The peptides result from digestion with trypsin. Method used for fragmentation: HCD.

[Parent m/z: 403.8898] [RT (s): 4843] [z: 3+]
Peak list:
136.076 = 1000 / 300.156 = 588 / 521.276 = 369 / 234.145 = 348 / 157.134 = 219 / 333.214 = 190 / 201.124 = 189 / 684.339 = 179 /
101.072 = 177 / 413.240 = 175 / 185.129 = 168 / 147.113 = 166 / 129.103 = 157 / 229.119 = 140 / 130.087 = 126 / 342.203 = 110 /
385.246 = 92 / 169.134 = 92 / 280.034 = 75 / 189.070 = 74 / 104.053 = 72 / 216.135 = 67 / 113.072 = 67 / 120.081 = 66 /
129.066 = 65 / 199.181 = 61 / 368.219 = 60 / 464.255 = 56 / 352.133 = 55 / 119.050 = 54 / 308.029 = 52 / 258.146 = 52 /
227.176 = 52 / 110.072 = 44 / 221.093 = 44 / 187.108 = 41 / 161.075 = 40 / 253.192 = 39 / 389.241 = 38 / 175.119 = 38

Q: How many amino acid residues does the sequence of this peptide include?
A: 11 residues in total.

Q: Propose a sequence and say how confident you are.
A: ALDLLYGMVSK
Estimated probability: 99%

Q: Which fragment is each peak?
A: 104.05 = M immonium | 129.10 = y1-H2O | 130.09 = y1-NH3 | 136.08 = Y immonium | 147.11 = y1 | 157.13 = a2 | 161.08 = internal GM-CO | 185.13 = b2 | 187.11 = internal VS | 189.07 = internal GM | 199.18 = internal LL-CO | 201.12 = internal LD-CO | 216.14 = y2-H2O | 221.09 = internal YG | 227.18 = internal LL | 229.12 = internal LD | 234.15 = y2 | 300.16 = b3 | 333.21 = y3 | 342.20 = internal LDL | 352.13 = internal YGM | 385.25 = a4 | 413.24 = b4 | 464.26 = y4 | 521.28 = y5 | 684.34 = y6

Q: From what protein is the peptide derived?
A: AP-3 complex subunit delta-1 (AP3D1, O14617), residues 360 to 370.